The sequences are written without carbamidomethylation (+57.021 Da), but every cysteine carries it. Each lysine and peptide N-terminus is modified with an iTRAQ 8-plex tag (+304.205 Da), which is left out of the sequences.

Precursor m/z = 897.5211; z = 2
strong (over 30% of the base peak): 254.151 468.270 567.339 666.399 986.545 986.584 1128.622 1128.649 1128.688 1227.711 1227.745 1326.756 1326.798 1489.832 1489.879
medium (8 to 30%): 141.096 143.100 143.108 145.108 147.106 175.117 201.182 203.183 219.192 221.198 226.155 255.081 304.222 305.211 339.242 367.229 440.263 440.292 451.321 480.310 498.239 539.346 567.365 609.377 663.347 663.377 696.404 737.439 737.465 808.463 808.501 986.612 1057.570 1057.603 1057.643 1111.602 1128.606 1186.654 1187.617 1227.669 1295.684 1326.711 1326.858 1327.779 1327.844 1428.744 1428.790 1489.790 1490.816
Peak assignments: 175.117 y1, 305.211 tag ion, 468.270 b1, 480.310 internal PIIGV, 539.346 a2, 567.339 b2, 663.347 y6, 666.399 b3, 737.439 b4, 808.463 b5, 986.584 y9, 1057.603 y10, 1111.602 y11-NH3, 1128.649 y11, 1227.711 y12, 1326.798 y13
Best hit: YVVAAPIIGVQGFR
How sure: very high
Elemental formula: C78[13C]7H136N21[15N]O20
Calculated mass: 1793.0506 Da
Protein match: Peptidase S9 prolyl oligopeptidase catalytic domain-containing protein (Ahy_B10g104975, A0A444X6U6)
Position in protein: 299-312
Stretches of unproven order: P6-I8, G9-F13

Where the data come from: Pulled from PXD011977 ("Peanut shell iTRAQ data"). Sample origin: Arachis hypogaea. Experimental condition: run type: fraction series; material: shell; extract: high-pH reversed-phase peptide fraction; itraq channels: mixed treatment conditions. Protein digestion was performed with trypsin. Mass spectrometer used: TripleTOF 5600.